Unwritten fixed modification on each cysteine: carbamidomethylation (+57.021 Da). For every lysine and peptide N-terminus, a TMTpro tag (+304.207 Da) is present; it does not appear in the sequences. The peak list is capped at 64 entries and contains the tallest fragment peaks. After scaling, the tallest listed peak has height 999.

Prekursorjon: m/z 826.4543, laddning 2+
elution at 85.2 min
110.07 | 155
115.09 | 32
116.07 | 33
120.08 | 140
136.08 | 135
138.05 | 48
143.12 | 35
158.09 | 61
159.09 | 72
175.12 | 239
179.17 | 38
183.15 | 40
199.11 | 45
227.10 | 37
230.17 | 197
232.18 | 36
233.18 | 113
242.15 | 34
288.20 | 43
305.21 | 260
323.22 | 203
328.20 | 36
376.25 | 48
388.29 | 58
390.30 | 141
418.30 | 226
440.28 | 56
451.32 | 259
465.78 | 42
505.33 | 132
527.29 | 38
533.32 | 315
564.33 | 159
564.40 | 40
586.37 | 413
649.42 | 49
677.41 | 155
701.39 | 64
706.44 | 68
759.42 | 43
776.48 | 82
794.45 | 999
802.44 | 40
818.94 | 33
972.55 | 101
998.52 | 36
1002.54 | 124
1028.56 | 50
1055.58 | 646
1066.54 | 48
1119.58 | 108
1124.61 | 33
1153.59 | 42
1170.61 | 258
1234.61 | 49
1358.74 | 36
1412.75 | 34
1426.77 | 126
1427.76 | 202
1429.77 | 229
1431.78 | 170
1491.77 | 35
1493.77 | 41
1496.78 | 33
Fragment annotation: 794.45 (precursor-CH4SO++) | 1055.58 (y10-CH4SO) | 586.37 (y5) | 533.32 (b2) | 305.21 (cleaved tag) | 1170.61 (y11-CH4SO) | 175.12 (y1) | 418.30 (b1) | 390.30 (a1) | 505.33 (a2) | 1002.54 (b7-CH4SO) | 1119.58 (y10) | 972.55 (y9) | 701.39 (y6) | 158.09 (y1-NH3) | 1234.61 (y11) | 1066.54 (b7) | 288.20 (y2) | 802.44 (y7) | 328.20 (y3-NH3)
Best candidate: LN[Deamidated]M[Oxidation]GITDLQGLR
Conf.: confident, 99%
Precursor error: +0.3 ppm
Share of listed intensity explained: 55%
Bond coverage: 8 of 11
Observed mass: 1650.894 Da

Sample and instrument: organism=Homo sapiens. Proteins were subjected to digestion with trypsin. Mass spectrometer: Orbitrap Exploris 480. Fragmentation method: HCD.